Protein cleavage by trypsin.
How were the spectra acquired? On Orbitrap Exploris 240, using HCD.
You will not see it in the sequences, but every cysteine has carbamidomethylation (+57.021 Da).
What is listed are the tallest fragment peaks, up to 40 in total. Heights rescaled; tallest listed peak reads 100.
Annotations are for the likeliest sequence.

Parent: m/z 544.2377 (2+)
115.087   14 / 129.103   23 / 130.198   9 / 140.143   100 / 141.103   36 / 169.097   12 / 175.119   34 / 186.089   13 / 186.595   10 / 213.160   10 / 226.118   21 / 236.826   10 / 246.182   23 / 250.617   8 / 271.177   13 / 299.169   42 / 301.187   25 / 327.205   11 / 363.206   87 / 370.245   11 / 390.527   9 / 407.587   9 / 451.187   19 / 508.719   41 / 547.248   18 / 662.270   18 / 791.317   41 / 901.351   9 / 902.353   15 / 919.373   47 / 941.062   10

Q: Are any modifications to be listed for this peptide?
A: No modification to report.

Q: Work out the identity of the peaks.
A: [(175.119, "y(1)"), (547.248, "y(4)"), (662.270, "y(5)"), (791.317, "y(6)"), (919.373, "y(7)"), (508.719, "y(8) 2+"), (169.097, "b(2)"), (902.353, "y(7)-NH3"), (451.187, "y(7)-H2O 2+"), (141.103, "a(2)")]

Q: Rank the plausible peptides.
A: {"APQEDEQDR": "99%"}

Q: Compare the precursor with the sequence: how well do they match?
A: From the calculated m/z, 544.2362, an error of +2.8 ppm follows.

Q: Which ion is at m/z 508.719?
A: At m/z 508.719: y(8) 2+, corresponding to the last 8 residues (PQEDEQDR), charge 2+.

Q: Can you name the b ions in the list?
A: b2.

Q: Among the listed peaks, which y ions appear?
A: y1, y4, y5, y6, y7 and y8.